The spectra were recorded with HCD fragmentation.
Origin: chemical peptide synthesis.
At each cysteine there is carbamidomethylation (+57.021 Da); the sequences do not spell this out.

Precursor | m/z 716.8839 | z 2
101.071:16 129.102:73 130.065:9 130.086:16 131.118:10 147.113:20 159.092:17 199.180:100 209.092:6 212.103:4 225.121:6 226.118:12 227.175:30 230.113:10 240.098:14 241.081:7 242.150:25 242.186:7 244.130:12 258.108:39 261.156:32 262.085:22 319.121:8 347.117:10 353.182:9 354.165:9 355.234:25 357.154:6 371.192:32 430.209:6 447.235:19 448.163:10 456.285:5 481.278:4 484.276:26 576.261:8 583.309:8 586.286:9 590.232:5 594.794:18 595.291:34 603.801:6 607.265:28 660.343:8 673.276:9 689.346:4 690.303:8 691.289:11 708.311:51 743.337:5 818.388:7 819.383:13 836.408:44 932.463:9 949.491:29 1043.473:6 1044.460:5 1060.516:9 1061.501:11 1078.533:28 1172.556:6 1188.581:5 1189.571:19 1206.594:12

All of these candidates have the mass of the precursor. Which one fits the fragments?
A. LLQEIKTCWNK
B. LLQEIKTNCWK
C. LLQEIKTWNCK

A

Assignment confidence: very high
Ions assigned:
ion	m/z
y1+	147.113
y2+	261.156
y3+	447.235
y4+	607.265
y5+	708.311
y6+	836.408
y7+	949.491
y8+	1078.533
y9+	1206.594
y9++	603.801
y10++	660.343
b2+	227.175
b3+	355.234
b4+	484.276
y1-H2O+	129.102
y1-NH3+	130.086
y2-NH3+	244.130
y3-NH3+	430.209
y5-H2O+	690.303
y5-NH3+	691.289
y6-NH3+	819.383
y7-NH3+	932.463
y8-H2O+	1060.516
y8-NH3+	1061.501
y9-H2O+	1188.581
y9-NH3+	1189.571
y9-H2O++	594.794
y9-NH3++	595.291
a2+	199.180
a4+	456.285
QE-CO internal	230.113
QE-H2O internal	240.098
LQ internal	242.150
IK internal	242.186
QE internal	258.108
TC internal	262.085
CW-CO internal	319.121
CW internal	347.117
LQE-H2O internal	353.182
LQE internal	371.192
TCW internal	448.163
KTCW internal	576.261
imm(Q)	101.071
imm(W)	159.092